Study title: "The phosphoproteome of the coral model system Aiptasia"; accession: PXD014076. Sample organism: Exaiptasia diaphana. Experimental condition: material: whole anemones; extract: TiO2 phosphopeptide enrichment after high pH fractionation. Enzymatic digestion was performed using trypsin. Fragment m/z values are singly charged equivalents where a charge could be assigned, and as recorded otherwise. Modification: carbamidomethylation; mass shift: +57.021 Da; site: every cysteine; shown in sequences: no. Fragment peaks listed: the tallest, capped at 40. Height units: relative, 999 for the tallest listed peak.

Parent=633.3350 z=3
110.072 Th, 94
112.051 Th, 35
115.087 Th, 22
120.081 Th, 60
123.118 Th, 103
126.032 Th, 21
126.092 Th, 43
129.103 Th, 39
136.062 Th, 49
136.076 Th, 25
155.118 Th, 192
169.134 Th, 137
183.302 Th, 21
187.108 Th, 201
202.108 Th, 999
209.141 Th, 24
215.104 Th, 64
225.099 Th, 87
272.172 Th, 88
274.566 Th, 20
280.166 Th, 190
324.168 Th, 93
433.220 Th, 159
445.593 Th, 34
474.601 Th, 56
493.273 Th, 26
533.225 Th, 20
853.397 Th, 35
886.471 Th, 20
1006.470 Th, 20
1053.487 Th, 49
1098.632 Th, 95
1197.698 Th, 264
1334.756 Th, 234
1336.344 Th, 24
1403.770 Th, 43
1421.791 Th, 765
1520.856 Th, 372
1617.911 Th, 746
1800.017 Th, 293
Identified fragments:
* 272.172 = y2+
* 886.471 = y7+
* 493.273 = y8++
* 1098.632 = y9+
* 1197.698 = y10+
* 1334.756 = y11+
* 1421.791 = y12+
* 1520.856 = y13+
* 1617.911 = y14+
* 1403.770 = y12-H2O+
* 280.166 = b3-H3PO4+
* 187.108 = int(VS)
* 225.099 = int(SH)
* 324.168 = int(VSH)
* 110.072 = imm(H)
Sequences that fit:
  S[Phospho]LPVSHVIVSELERPR (firm)
PTMs: phosphorylation on S1
Error: +0.5 ppm
Bond coverage: 9 of 15
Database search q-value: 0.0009
Precursor neutral mass: 1896.983 Da
Order not shown by the fragments: S1-L2, S10-R14, P15-R16